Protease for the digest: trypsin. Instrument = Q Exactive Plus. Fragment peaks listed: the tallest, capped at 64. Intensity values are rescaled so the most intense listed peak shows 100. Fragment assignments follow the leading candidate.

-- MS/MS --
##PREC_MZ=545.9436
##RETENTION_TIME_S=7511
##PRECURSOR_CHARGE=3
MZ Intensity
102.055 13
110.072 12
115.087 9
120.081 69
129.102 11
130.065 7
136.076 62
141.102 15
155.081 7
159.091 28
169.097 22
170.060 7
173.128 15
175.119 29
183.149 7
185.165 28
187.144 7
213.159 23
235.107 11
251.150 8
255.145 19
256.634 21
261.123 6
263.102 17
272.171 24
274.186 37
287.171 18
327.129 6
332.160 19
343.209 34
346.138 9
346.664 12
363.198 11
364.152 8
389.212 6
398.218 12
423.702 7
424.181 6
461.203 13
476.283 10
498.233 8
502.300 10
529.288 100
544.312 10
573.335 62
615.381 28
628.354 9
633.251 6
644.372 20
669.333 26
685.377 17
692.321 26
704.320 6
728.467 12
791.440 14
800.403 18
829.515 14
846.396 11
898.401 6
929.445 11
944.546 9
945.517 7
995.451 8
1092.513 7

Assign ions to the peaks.
175.119 → y1 +R
272.171 → y2 +P
343.209 → y3 +A
529.288 → y4 +W
628.354 → y5 +V
685.377 → y6 +G
800.403 → y7 +D
929.445 → y8 +E
1092.513 → y9 +Y
213.159 → b2 +VL
544.312 → b5 +YPA
255.145 → y2-NH3
256.634 → y4-NH3++
185.165 → a2
332.160 → internal YPA
346.138 → internal AYE-H2O
364.152 → internal AYE
461.203 → internal PAYE
633.251 → internal PAYEDG
102.055 → Imm-E
136.076 → Imm-Y
159.091 → Imm-W

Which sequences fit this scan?
1. VLYPAYEDGVWAPR (very strong)